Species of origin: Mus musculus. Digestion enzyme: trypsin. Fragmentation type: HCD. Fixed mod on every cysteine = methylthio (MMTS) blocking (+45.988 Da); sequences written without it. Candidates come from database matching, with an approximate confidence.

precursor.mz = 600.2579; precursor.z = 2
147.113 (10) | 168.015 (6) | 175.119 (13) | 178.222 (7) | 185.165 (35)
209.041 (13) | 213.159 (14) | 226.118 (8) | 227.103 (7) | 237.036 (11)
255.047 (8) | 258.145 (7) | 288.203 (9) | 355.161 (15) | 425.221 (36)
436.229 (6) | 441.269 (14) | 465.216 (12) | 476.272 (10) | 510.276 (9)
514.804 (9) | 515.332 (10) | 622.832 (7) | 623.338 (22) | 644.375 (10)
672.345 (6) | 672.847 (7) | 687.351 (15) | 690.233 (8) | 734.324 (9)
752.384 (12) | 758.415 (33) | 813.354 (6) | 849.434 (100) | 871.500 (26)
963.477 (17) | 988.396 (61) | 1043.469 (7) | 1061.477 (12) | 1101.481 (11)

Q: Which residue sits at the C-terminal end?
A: It is lysine (K).

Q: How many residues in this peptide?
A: Residues: 10.

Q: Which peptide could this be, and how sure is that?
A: CSNPEFSLEK (0.99)

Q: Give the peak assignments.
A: 147.113 -> y1, 209.041 -> a2, 237.036 -> b2, 258.145 -> y2-H2O, 425.221 -> y7(2+), 476.272 -> y4, 623.338 -> y5, 752.384 -> y6, 849.434 -> y7, 963.477 -> y8

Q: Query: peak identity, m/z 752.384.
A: mz=752.384; ion=y6; description=the last 6 residues (EFSLEK), charge 1+

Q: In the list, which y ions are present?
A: y1, y4, y5, y6, y7 and y8.

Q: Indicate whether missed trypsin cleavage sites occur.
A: Zero.

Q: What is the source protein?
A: ATPase family AAA domain-containing protein 5 (Atad5, Q4QY64), residues 936 to 945.